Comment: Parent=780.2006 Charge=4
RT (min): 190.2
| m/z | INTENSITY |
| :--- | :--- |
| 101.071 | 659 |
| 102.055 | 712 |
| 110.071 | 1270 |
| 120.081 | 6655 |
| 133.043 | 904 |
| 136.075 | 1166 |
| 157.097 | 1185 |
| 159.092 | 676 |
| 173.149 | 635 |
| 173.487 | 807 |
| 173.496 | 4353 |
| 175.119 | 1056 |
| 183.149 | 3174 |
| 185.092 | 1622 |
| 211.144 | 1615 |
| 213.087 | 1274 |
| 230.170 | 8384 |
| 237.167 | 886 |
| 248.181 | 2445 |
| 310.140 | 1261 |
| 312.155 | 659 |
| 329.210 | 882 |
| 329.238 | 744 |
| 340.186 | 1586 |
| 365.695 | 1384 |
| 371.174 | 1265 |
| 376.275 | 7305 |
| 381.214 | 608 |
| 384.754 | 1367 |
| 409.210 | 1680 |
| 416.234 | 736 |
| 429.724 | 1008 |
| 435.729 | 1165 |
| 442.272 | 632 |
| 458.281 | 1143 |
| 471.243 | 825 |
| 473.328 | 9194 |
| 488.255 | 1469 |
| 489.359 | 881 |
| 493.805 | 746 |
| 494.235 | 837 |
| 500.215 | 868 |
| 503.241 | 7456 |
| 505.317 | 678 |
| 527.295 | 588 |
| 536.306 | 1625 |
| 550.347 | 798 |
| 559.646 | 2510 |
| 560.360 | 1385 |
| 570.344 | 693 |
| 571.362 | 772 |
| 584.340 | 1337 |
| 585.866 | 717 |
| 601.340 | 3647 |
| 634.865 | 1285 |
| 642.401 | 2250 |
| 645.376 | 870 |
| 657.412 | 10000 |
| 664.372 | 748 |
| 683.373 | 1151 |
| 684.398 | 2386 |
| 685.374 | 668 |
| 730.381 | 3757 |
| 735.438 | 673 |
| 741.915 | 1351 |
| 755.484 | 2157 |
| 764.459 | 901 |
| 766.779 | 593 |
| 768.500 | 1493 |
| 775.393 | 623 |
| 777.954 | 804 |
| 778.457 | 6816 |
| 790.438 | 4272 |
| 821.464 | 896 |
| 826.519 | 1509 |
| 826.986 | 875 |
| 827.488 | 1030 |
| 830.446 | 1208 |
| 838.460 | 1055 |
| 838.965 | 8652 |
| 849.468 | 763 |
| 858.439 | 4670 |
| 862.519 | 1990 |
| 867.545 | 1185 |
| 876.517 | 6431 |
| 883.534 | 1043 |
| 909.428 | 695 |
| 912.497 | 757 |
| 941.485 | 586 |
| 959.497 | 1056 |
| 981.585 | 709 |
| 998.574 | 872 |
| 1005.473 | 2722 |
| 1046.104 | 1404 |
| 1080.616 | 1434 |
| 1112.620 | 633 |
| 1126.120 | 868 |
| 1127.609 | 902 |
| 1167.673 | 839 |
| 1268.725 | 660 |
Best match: [TMT6plex]-VELALAGDEAK[TMT6plex]PVPLEC[Carbamidomethyl]PLPSPK[TMT6plex] (99%)
Modified residues: a TMT 6/10/11-plex tag on the N-terminus, a TMT 6/10/11-plex tag on K11, carbamidomethylation on C17 and a TMT 6/10/11-plex tag on K23 | Molecular formula: C133[13C]12H240N29[15N]3O40S | Calculated monoisotopic mass: 3116.7764 Da | Matched intensity: 40% | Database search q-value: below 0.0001 | Measured neutral mass: 3116.773 Da | Order taken from the database: G7-D8, A10-K11, P14-L15, P18-L19
Matched peaks: 102.055 = imm(E) | 133.043 = imm(C(cam)) | 230.170 = intact tag | 237.167 = y2^2 | 329.210 = y4^2 | 329.238 = b1 | 340.186 = internal PLE | 371.174 = internal C[Carbamidomethyl]PL | 376.275 = y1 | 458.281 = b2 | 473.328 = y2 | 500.215 = internal PLEC[Carbamidomethyl] | 536.306 = internal PVPLE | 560.360 = y3 | 571.362 = b3 | 642.401 = b4 | 657.412 = y4 | 755.484 = b5 | 778.457 = b11^2 | 826.519 = b6 | 826.986 = b12^2 | 827.488 = b12^2 isotope | 867.545 = y6 | 876.517 = b13^2 | 981.585 = b15^2 | 998.574 = b8 | 1046.104 = b16^2 | 1126.120 = b17^2 | 1127.609 = b9

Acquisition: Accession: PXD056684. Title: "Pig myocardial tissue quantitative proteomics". Species: Sus scrofa domesticus. Conditions of this sample: strain: Large White; material: myocardial tissue. The digestion used trypsin. Mass spectrometer Orbitrap Fusion, fragmentation HCD.